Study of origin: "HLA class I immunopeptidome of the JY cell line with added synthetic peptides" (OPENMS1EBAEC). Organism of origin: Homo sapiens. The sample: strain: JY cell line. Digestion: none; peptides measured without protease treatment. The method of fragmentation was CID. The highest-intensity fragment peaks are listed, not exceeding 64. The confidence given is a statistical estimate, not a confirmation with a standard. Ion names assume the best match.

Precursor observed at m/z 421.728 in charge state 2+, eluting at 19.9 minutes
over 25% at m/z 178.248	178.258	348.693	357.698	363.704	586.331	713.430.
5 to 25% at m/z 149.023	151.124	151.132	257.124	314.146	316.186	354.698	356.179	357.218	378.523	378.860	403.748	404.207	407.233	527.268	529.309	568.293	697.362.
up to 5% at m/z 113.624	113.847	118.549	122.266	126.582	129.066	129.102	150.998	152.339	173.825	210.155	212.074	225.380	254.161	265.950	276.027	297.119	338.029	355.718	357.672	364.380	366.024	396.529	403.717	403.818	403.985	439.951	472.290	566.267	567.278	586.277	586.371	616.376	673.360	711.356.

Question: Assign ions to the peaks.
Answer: y3 = 316.19 | y4 = 472.29 | y5 = 529.31 | y6 = 586.33 | y7^2 = 357.70 | b2 = 129.07 | b3 = 257.12 | b4 = 314.15 | b6 = 527.27 | b8 = 711.36 | b8^2 = 356.18 | y7-NH3 = 697.36 | y7-H2O^2 = 348.69 | b4-NH3 = 297.12 | int. RP = 254.16

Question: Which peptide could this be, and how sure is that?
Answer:
  GAQGGRPSL: 99%

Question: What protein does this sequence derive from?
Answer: Chromobox protein homolog 8 (CBX8, Q9HC52), residues 325 to 333.